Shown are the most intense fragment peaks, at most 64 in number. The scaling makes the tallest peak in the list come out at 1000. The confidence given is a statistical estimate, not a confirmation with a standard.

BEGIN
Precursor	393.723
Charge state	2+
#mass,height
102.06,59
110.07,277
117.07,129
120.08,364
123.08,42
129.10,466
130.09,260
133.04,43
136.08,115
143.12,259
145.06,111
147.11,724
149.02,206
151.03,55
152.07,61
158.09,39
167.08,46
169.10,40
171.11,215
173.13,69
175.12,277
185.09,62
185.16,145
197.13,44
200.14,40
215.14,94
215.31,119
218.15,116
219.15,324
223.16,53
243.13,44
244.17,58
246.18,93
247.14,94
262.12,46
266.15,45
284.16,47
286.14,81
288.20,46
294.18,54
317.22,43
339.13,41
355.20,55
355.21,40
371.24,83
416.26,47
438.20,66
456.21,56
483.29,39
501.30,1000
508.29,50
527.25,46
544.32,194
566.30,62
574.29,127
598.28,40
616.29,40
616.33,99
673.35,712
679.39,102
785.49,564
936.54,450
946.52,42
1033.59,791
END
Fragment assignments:
  147.11 y(1)
  218.15 y(2)
  317.22 y(3)
  501.30 y(5)
  616.33 y(6)
  673.35 y(7)
  171.11 b(2)
  286.14 b(3)
  129.10 y(1)-H2O
  130.09 y(1)-NH3
  200.14 y(2)-H2O
  483.29 y(5)-H2O
  143.12 a(2)
  266.15 internal PSV-H2O
  284.16 internal PSV
  355.20 internal PSVA
Ranking:
1. IGDPSVAK 0.90
Modified residues: none | Formula: C34H59N9O12 | Explained intensity: 41% | Neutral mass: 785.431 Da | Specificity: one end was not made by the enzyme | Residues whose order the peaks leave open: P4-S5

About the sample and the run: The sample was sourced from Homo sapiens. Sample details: strain: U2OS; material: cell lysate pull-down (bound fraction); extract: nanotrap immunoprecipitation. The digestion used trypsin. The spectra were recorded on Q Exactive HF. Peaks come from MaxQuant's processed lists, in which most multiply charged fragments are given as 1+.